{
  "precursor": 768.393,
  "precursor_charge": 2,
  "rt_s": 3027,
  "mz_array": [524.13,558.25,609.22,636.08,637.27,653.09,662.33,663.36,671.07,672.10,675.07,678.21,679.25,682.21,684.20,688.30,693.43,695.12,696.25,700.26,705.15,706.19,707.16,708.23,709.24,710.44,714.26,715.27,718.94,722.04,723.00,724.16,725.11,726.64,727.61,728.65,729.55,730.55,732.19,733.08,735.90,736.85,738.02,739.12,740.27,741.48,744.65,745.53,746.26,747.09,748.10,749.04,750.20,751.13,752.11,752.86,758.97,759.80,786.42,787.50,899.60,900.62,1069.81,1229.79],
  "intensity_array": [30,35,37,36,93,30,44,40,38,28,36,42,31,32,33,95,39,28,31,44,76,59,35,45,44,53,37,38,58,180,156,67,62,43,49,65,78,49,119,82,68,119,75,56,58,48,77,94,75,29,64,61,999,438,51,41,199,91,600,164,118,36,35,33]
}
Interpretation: DIC(triox)SGLIGPLLVC(cam)K
ID confidence: 0.85
Elemental formula: C65H114N16O22S2
Share of listed intensity explained: 48%
Cleavages seen: 6 of 13
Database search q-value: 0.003
Source protein: Ferroxidase HEPHL1 (HEPHL1, Q6MZM0)
Residues whose order the peaks leave open: D1-S4, P9-V12, C13-K14
Assignments:
b5: 524.13
a6: 609.22
b6: 637.27
y6: 729.55
b7-H2O: 732.19
b7: 750.20
b7 isotope: 751.13
y7: 786.42
y7 isotope: 787.50
y8: 899.60
y8 isotope: 900.62
y10: 1069.81
b12: 1229.79

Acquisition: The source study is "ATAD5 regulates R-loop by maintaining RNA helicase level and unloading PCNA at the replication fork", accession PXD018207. organism=Homo sapiens. The sample: strain: HEK293T; material: nuclear extract; extract: Strep-Tactin pull-down. Proteolytic enzyme: trypsin. How were the spectra acquired? On Orbitrap Fusion Lumos, using CID. Low-resolution MS/MS; allow 0.5 m/z on fragment masses.